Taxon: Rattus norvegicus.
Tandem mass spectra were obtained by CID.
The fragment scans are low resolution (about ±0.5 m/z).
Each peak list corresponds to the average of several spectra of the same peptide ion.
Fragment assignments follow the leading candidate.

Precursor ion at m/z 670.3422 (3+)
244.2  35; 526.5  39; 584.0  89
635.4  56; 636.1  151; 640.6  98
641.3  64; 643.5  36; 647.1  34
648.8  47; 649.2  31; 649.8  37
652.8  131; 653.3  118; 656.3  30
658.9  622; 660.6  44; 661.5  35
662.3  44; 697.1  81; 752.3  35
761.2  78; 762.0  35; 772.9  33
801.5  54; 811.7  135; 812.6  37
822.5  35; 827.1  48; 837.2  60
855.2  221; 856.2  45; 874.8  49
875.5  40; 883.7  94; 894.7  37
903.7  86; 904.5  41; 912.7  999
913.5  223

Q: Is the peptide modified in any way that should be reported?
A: Yes, as follows: carbamidomethylation on C12.

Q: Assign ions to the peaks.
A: 244.2 = y(2); 641.3 = y(6); 801.5 = y(7); 526.5 = y(9)^2; 584.0 = y(10)^2; 640.6 = y(11)^2; 697.1 = y(12)^2; 761.2 = y(13)^2; 811.7 = y(14)^2; 855.2 = y(15)^2; 912.7 = y(16)^2; 827.1 = b(15)^2; 883.7 = b(16)^2; 903.7 = y(16)-H2O^2

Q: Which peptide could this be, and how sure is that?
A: GQDSTQLLDHLC[Carbamidomethyl]ANVIPK
ID confidence: 99%
Lower-ranked matches: nothing close

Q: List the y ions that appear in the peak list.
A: y2, y6, y7, y9, y10, y11, y12, y13, y14, y15 and y16.